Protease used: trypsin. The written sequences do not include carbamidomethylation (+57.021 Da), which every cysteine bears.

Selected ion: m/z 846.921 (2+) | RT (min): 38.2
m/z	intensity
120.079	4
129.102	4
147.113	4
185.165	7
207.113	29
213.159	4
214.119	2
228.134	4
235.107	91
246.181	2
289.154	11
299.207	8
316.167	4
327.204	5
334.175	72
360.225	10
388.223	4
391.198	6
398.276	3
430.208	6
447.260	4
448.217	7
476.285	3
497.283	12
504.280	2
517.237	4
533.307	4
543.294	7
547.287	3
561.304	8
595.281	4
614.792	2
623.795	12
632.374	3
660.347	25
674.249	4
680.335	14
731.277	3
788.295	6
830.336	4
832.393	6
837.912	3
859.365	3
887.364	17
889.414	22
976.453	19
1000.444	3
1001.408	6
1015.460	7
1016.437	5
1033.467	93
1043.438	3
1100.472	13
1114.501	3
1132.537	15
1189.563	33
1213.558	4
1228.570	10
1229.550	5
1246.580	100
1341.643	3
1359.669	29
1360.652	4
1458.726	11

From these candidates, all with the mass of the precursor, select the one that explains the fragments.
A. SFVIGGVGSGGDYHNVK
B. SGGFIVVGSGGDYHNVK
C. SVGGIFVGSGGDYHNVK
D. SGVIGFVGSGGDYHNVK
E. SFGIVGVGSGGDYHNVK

SFVIGGVGSGGDYHNVK, listed as A. A count of matched b and y ions gives 23 for A, 12 for B, 12 for C, 12 for D and 17 for E.

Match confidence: secure, 99%
Peak annotations: {"147.11": "y1", "246.18": "y2", "360.23": "y3", "497.28": "y4", "660.35": "y5", "832.39": "y7", "889.41": "y8", "976.45": "y9", "1033.47": "y10", "517.24": "y10++", "1132.54": "y11", "1189.56": "y12", "595.28": "y12++", "1246.58": "y13", "623.80": "y13++", "1359.67": "y14", "680.34": "y14++", "1458.73": "y15", "235.11": "b2", "334.18": "b3", "447.26": "b4", "504.28": "b5", "561.30": "b6", "129.10": "y1-H2O", "1015.46": "y10-H2O", "1016.44": "y10-NH3", "1228.57": "y13-H2O", "1229.55": "y13-NH3", "614.79": "y13-H2O++", "1341.64": "y14-H2O", "316.17": "b3-H2O", "543.29": "b6-H2O", "207.11": "a2", "476.29": "a5", "533.31": "a6", "837.91": "parent-H2O++", "185.17": "internal VI-CO", "213.16": "internal VI", "214.12": "internal NV", "228.13": "internal IGG", "327.20": "internal VIGG", "120.08": "Imm-F"}